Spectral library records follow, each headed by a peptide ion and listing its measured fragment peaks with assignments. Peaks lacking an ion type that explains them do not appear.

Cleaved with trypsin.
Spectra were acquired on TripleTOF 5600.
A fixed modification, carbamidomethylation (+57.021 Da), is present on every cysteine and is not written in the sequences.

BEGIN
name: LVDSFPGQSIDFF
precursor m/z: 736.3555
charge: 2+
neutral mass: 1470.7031
质荷比 | 相对强度 | 归属
:--- | :--- | :---
120.0798 | 50.0 | F immonium
166.0873 | 7.8 | y1
185.1623 | 7.8 | a2
313.1567 | 22.3 | y2
415.2143 | 10.7 | b4
483.2541 | 10.7 | internal PGQSI
562.2827 | 26.8 | b5
628.2849 | 12.1 | y5
727.8521 | 13.7 | precursor-NH3(2+)
844.4309 | 13.0 | b8
910.4331 | 100.0 | y8
931.4381 | 10.7 | b9
1141.5524 | 8.6 | b11-H2O
1159.5513 | 29.4 | b11
1306.6078 | 12.8 | b12
END
Estimated confidence: near certain, 98%